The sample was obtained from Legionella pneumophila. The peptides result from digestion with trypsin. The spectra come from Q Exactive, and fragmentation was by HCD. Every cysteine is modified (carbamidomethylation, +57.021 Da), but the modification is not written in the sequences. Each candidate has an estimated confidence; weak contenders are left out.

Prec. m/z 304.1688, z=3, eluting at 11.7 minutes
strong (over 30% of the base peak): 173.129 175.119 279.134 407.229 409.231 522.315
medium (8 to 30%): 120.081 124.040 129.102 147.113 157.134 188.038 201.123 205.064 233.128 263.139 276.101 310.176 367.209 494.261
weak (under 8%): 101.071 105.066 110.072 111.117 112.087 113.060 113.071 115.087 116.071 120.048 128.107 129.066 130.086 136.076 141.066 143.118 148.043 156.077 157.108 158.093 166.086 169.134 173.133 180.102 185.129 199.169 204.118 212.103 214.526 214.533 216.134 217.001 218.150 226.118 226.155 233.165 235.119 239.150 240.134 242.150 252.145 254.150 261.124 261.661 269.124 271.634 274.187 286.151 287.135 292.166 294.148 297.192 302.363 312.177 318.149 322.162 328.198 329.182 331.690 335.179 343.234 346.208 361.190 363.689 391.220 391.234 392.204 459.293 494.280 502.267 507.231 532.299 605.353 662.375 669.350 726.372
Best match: IAGM(ox)LPHR (very strong, 99%)
Chemical formula: C39H67N13O10S
Theoretical neutral mass: 909.4855 Da
Precursor error: -1.0 ppm
Matched intensity: 33%
Bonds covered: 6 of 7
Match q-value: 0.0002
Observed mass: 909.485 Da
Peak assignments: 175.12 is y1, 312.18 is y2, 409.23 is y3, 522.32 is y4, 261.66 is y4^2, 669.35 is y5, 335.18 is y5^2, 726.37 is y6, 363.69 is y6^2, 185.13 is b2, 242.15 is b3, 502.27 is b5, 157.11 is y1-H2O, 158.09 is y1-NH3, 391.22 is y3-H2O, 392.20 is y3-NH3, 605.35 is y5-CH4SO, 662.38 is y6-CH4SO, 331.69 is y6-CH4SO^2, 157.13 is a2, 276.10 is int. AGM(ox), 318.15 is int. GM(ox)L, 110.07 is imm. H, 112.09 is imm. R-NH3